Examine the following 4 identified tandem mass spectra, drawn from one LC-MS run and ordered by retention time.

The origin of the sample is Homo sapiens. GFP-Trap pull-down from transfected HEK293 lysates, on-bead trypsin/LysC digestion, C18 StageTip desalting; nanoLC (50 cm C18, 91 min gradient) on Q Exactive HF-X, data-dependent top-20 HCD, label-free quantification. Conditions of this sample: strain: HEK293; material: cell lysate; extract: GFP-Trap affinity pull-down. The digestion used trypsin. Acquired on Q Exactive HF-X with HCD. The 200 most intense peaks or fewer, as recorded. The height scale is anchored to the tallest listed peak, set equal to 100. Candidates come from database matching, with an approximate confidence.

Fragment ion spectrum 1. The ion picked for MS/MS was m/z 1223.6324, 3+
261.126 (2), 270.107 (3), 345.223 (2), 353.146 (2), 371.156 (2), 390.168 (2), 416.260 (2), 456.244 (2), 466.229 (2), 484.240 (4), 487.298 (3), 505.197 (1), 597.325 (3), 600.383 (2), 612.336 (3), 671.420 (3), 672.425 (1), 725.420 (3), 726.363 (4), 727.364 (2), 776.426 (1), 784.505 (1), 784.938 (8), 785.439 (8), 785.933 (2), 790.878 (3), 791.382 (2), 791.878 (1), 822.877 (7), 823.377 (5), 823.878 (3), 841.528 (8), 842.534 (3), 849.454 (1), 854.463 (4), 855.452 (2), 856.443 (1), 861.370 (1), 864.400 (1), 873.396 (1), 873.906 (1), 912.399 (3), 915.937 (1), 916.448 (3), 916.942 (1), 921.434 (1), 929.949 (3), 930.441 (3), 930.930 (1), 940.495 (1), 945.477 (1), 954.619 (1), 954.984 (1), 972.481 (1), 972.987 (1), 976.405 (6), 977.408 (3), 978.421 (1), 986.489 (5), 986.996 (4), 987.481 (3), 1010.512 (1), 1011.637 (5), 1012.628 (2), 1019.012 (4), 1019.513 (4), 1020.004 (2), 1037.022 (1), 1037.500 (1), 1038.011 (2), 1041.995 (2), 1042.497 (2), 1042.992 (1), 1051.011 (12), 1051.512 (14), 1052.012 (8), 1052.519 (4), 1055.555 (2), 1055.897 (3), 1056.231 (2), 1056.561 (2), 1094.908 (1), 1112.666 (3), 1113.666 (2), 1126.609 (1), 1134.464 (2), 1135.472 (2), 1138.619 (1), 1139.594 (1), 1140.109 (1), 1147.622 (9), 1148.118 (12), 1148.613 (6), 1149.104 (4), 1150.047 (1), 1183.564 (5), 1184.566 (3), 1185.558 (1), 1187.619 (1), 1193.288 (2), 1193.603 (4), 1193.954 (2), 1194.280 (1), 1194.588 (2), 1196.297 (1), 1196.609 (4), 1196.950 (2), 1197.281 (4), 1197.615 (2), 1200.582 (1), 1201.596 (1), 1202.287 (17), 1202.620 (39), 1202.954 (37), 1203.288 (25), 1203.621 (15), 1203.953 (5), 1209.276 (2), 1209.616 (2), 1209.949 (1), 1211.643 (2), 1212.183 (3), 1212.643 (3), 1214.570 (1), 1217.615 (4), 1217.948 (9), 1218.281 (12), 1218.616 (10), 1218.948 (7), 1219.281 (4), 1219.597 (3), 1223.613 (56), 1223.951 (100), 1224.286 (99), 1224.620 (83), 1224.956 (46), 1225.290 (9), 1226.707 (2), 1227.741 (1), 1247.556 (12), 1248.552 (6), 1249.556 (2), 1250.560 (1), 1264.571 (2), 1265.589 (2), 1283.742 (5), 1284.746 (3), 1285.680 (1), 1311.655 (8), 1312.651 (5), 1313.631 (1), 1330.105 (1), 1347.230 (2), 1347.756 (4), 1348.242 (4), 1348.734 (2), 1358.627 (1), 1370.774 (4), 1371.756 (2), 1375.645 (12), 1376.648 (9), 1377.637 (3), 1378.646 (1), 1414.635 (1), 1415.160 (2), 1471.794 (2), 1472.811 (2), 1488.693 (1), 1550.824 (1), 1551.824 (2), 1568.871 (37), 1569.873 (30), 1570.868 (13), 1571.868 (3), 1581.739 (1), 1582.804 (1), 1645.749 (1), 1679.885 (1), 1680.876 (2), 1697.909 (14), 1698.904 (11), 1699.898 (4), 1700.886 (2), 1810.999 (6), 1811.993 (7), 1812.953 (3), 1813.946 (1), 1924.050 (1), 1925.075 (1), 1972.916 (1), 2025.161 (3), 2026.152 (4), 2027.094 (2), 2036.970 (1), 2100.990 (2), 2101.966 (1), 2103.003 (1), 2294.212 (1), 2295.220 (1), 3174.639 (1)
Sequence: M[Oxidation]IEDAERDGTLKPGDTIIEPTSGNTGIGLALAAAVR
Chance of being right: 99%
Other possibilities: none in contention
Peak assignments:
y3 +AVR 345.22
y4 +A 416.26
y5 +A 487.30
y6 +L 600.38
y7 +A 671.42
y8 +L 784.51
y9 +G 841.53
y10 +I 954.62
y11 +G 1011.64
y12 +T 1112.67
y13 +N 1226.71
y14 +G 1283.74
y15 +S 1370.77
y16 +T 1471.79
y17 +P 1568.87
y17^2+ 784.94
y18 +E 1697.91
y18^2+ 849.45
y19 +I 1811.00
y20 +I 1924.05
y21 +T 2025.16
y24 +PGD 2294.21
y24^2+ 1147.62
y25^2+ +K 1211.64
y28^2+ +GTL 1347.23
b2 +M[Oxidation]I 261.13
b3 +E 390.17
b4 +D 505.20
b7 +AER 861.37
b8 +D 976.41
b10 +GT 1134.46
b11 +L 1247.56
b12 +K 1375.65
b15^2+ +PGD 822.88
b16^2+ +T 873.40
b17^2+ +I 929.95
b18^2+ +I 986.49
b19 +E 2100.99
b19^2+ 1051.01
b21^2+ +PT 1150.05
y17-NH3 1551.82
y17-NH3^2+ 776.43
y18-H2O 1679.89
y18-NH3 1680.88
y24-H2O^2+ 1138.62
b8-CH4SO 912.40
b12-CH4SO 1311.66
b12-NH3 1358.63
b16-H2O^2+ 864.40
b17-NH3^2+ 921.43
b19-H2O^2+ 1042.00
b31-H2O^2+ 1582.80
p-CH4SO^3+ 1202.29
p-H2O^3+ 1217.62
internal PGD 270.11
internal PGDT 371.16
internal PGDTI 484.24
internal PGDTII 597.33
y7 isotope 672.43
y17^2+ isotope 785.44
b15^2+ isotope 823.38
b15^2+ 2nd isotope 823.88
y9 isotope 842.53
b8 isotope 977.41
b18^2+ isotope 987.00
b19-H2O^2+ isotope 1042.50
b19-H2O^2+ 2nd isotope 1042.99
b19^2+ isotope 1051.51
b19^2+ 2nd isotope 1052.01
b19^2+ 3rd isotope 1052.52
y12 isotope 1113.67
b10 isotope 1135.47
y24^2+ isotope 1148.12
y24^2+ 2nd isotope 1148.61
p-CH4SO^3+ isotope 1202.62
p-CH4SO^3+ 2nd isotope 1202.95
p-CH4SO^3+ 3rd isotope 1203.29
p-H2O^3+ isotope 1217.95
p-H2O^3+ 2nd isotope 1218.28
p-H2O^3+ 3rd isotope 1218.62
b11 isotope 1248.55
b11 2nd isotope 1249.56
b11 3rd isotope 1250.56
y14 isotope 1284.75
b12-CH4SO isotope 1312.65
b12 isotope 1376.65
y17 isotope 1569.87
y17 2nd isotope 1570.87
y17 3rd isotope 1571.87
y18 isotope 1698.90
y18 2nd isotope 1699.90
y19 isotope 1811.99
y21 isotope 2026.15
y24 isotope 2295.22

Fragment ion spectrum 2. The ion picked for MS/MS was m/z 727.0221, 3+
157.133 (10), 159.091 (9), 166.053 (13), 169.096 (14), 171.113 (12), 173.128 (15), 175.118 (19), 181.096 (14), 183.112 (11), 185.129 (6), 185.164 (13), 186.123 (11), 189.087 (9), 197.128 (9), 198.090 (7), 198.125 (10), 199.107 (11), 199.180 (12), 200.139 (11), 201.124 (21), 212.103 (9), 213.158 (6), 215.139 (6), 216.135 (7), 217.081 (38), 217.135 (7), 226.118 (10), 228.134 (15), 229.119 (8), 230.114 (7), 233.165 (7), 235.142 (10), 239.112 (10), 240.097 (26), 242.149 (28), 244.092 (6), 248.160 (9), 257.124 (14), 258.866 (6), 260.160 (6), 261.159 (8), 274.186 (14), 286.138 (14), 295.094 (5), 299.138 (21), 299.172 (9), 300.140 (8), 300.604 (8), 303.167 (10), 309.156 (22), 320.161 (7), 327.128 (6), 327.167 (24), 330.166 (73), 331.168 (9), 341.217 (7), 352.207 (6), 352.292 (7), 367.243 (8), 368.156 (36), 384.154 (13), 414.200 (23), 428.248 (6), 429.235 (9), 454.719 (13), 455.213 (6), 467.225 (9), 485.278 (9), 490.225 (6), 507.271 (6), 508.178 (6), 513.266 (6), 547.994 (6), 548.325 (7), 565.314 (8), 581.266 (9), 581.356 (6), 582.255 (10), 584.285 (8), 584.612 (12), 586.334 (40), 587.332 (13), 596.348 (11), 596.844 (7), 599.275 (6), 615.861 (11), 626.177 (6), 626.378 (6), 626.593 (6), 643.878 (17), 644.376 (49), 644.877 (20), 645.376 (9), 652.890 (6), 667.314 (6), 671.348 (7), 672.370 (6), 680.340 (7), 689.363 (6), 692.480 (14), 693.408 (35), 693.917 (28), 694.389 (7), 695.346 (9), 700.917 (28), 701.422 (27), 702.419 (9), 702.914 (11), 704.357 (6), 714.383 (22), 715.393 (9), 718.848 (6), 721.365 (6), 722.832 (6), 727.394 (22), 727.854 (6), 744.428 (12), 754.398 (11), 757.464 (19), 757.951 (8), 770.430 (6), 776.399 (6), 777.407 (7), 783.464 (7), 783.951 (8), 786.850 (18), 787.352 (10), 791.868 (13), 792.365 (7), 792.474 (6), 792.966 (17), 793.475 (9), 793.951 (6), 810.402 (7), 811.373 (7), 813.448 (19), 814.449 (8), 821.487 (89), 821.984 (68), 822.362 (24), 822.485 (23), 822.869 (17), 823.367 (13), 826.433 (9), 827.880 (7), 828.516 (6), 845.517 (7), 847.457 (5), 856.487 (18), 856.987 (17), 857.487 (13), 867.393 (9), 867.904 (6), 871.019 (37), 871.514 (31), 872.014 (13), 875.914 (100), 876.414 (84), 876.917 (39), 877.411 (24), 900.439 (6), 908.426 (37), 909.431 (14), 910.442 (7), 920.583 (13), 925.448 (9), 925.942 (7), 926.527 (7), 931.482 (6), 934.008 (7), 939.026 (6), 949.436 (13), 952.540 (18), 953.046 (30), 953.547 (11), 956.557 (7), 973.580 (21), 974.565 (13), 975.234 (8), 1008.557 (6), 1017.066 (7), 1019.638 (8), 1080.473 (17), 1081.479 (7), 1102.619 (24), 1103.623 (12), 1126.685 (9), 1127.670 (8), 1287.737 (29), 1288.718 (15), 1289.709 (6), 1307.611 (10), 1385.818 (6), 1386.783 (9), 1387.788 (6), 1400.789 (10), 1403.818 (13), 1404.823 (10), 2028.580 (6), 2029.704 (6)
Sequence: TDLVPAFQNLMKDCEAEVR
Chance of being right: 99%
Other possibilities: none in contention
Peak assignments:
y1 +R 175.12
y2 +V 274.19
y8 949.44
y9 +M 1080.47
y11 +NL 1307.61
y13^2+ +FQ 791.87
y15^2+ +PA 875.91
y16^2+ +V 925.45
b2 +TD 217.08
b3 +L 330.17
b4 +V 429.24
y15-NH3^2+ 867.39
b12-NH3^2+ 671.35
a2 189.09
b3 isotope 331.17
y13^2+ isotope 792.37
y15^2+ isotope 876.41
y15^2+ 2nd isotope 876.92
y15^2+ 3rd isotope 877.41
y16^2+ isotope 925.94
y9 isotope 1081.48

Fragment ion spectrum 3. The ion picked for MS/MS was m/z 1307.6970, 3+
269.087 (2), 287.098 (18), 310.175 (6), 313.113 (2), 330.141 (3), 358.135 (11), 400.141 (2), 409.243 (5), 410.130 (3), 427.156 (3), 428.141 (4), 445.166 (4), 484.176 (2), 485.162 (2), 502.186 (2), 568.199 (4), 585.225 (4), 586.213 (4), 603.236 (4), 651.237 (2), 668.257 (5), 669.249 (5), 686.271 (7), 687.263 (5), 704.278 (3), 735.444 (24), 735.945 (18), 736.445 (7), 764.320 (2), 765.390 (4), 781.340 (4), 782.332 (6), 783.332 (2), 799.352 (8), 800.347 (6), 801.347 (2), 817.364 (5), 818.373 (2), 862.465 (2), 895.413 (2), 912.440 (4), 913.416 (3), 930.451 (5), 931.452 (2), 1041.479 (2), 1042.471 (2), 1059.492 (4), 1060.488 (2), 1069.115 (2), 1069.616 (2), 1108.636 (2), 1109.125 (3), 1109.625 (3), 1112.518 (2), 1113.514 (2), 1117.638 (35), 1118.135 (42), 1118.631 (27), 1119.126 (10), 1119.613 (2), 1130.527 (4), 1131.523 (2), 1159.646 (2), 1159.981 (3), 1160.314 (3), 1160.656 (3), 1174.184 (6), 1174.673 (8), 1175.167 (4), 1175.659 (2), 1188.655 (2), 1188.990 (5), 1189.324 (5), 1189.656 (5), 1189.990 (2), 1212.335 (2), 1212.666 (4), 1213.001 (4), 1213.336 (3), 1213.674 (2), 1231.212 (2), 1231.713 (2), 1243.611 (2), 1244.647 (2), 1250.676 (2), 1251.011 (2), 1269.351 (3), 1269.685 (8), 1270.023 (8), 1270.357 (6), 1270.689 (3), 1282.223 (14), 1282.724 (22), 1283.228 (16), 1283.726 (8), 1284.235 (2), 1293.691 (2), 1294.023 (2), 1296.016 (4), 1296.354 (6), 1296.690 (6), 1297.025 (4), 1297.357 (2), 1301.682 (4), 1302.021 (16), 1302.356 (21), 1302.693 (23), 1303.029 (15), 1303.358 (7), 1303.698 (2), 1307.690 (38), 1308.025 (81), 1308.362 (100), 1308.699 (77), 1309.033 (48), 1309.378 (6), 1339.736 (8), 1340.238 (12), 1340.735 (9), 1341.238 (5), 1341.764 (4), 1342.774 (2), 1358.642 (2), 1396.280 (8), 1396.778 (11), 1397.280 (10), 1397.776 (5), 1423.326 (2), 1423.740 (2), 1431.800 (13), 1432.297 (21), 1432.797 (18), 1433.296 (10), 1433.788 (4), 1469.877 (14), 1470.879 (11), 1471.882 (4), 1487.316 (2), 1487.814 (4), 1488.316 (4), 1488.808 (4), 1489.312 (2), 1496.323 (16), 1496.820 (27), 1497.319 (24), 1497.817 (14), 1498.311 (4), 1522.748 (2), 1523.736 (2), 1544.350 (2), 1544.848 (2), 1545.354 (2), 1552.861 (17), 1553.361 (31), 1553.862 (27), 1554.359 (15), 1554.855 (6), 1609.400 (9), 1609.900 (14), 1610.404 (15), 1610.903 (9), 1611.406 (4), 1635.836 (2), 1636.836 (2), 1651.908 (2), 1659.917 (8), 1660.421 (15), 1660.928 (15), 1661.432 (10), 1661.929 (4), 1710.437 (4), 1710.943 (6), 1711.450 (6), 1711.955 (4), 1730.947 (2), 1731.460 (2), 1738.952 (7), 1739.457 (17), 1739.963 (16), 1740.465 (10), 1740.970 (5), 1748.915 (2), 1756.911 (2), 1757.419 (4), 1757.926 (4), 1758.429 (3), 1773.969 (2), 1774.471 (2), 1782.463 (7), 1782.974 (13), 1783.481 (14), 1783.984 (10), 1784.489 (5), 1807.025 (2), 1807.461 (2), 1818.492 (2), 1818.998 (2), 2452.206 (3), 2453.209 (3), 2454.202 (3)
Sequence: DGNASGTTLLEALDCILPPTRPTDKPLRLPLQDVYK
Chance of being right: 98%
Other possibilities: none in contention
Peak assignments:
y2 +YK 310.18
y3 +V 409.24
y7 862.47
y12 1469.88
y12^2+ 735.44
y18^2+ 1069.12
y19^2+ +P 1117.64
y20^2+ +L 1174.18
y22^2+ +CI 1282.22
y23^2+ +D 1339.74
y24^2+ +L 1396.28
y25^2+ +A 1431.80
y26^2+ +E 1496.32
y27^2+ +L 1552.86
y28^2+ +L 1609.40
y29^2+ +T 1659.92
y30^2+ +T 1710.44
y31^2+ +G 1738.95
y32^2+ +S 1782.46
y33^3+ +A 1212.34
y35^3+ +GN 1269.35
b3 +DGN 287.10
b4 +A 358.14
b5 +S 445.17
b6 +G 502.19
b7 +T 603.24
b8 +T 704.28
b9 +L 817.36
b10 +L 930.45
b11 +E 1059.49
b12 +A 1130.53
b13 +L 1243.61
b14 +D 1358.64
b24 2452.21
b33^2+ 1756.91
y19-H2O^2+ 1108.64
y19-NH3^2+ 1109.13
y26-H2O^2+ 1487.32
y27-NH3^2+ 1544.35
y32-NH3^2+ 1773.97
b3-H2O 269.09
b5-H2O 427.16
b5-NH3 428.14
b6-H2O 484.18
b6-NH3 485.16
b7-H2O 585.23
b7-NH3 586.21
b8-H2O 686.27
b8-NH3 687.26
b9-H2O 799.35
b10-H2O 912.44
b10-NH3 913.42
b11-H2O 1041.48
b11-NH3 1042.47
b12-H2O 1112.52
b12-NH3 1113.51
a4 330.14
p-H2O^3+ 1301.68
p-NH3^3+ 1302.02
p^3+ 1307.69
y12^2+ isotope 735.95
y12^2+ 2nd isotope 736.45
b9 isotope 818.37
b10 isotope 931.45
b11 isotope 1060.49
y18^2+ isotope 1069.62
y19-NH3^2+ isotope 1109.63
y19^2+ isotope 1118.14
y19^2+ 2nd isotope 1118.63
y19^2+ 3rd isotope 1119.13
b12 isotope 1131.52
y33^3+ isotope 1212.67
y33^3+ 2nd isotope 1213.00
y33^3+ 3rd isotope 1213.34
y35^3+ isotope 1269.69
y35^3+ 2nd isotope 1270.02
y35^3+ 3rd isotope 1270.36
y22^2+ isotope 1282.72
y22^2+ 2nd isotope 1283.23
y22^2+ 3rd isotope 1283.73
p-NH3^3+ isotope 1302.36
p-NH3^3+ 2nd isotope 1302.69
p-NH3^3+ 3rd isotope 1303.03
p^3+ isotope 1308.03
p^3+ 2nd isotope 1308.36
p^3+ 3rd isotope 1308.70
y23^2+ isotope 1340.24
y23^2+ 2nd isotope 1340.74
y23^2+ 3rd isotope 1341.24
y24^2+ isotope 1396.78
y24^2+ 2nd isotope 1397.28
y24^2+ 3rd isotope 1397.78
y25^2+ isotope 1432.30
y25^2+ 2nd isotope 1432.80
y25^2+ 3rd isotope 1433.30
y12 isotope 1470.88
y12 2nd isotope 1471.88
y26-H2O^2+ isotope 1487.81
y26-H2O^2+ 2nd isotope 1488.32
y26-H2O^2+ 3rd isotope 1488.81
y26^2+ isotope 1496.82
y26^2+ 2nd isotope 1497.32
y26^2+ 3rd isotope 1497.82
y27-NH3^2+ isotope 1544.85
y27-NH3^2+ 2nd isotope 1545.35
y27^2+ isotope 1553.36
y27^2+ 2nd isotope 1553.86
y27^2+ 3rd isotope 1554.36
y28^2+ isotope 1609.90
y28^2+ 2nd isotope 1610.40
y28^2+ 3rd isotope 1610.90
y29^2+ isotope 1660.42
y29^2+ 2nd isotope 1660.93
y29^2+ 3rd isotope 1661.43
y30^2+ isotope 1710.94
y30^2+ 2nd isotope 1711.45
y30^2+ 3rd isotope 1711.96
y31^2+ isotope 1739.46
y31^2+ 2nd isotope 1739.96
y31^2+ 3rd isotope 1740.47
b33^2+ isotope 1757.42
b33^2+ 2nd isotope 1757.93
b33^2+ 3rd isotope 1758.43
y32-NH3^2+ isotope 1774.47
y32^2+ isotope 1782.97
y32^2+ 2nd isotope 1783.48
y32^2+ 3rd isotope 1783.98
b24 isotope 2453.21
b24 2nd isotope 2454.20

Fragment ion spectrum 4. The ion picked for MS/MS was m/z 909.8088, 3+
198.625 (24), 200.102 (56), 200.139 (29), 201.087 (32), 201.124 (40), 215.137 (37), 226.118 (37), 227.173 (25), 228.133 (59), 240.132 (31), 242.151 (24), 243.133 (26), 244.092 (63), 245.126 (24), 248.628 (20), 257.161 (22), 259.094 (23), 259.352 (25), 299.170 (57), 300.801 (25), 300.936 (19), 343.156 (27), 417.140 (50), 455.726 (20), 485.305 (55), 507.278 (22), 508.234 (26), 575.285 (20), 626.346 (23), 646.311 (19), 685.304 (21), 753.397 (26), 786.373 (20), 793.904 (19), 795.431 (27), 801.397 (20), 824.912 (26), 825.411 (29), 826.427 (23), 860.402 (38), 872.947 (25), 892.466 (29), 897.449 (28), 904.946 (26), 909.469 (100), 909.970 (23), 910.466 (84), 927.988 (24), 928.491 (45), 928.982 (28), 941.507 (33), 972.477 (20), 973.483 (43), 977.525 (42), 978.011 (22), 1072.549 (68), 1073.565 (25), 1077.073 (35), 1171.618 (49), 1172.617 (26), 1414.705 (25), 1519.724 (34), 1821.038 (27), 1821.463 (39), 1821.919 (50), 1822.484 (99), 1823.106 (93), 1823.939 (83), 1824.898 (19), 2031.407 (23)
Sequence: STTRAEVDLVVQDLKQAVAQLEDQA
Chance of being right: 90%
Other possibilities: none in contention
Peak assignments:
b6 646.31
b8 +VD 860.40
b9 +L 973.48
b10 +V 1072.55
b11 +V 1171.62
b13 +QD 1414.71
b16^2+ +LKQ 892.47
b17^2+ +A 927.99
b18^2+ +V 977.53
b20^2+ +AQ 1077.07
y2-H2O 200.10
y2-NH3 201.09
y6-H2O 685.30
b17^2+ isotope 928.49
b11 isotope 1172.62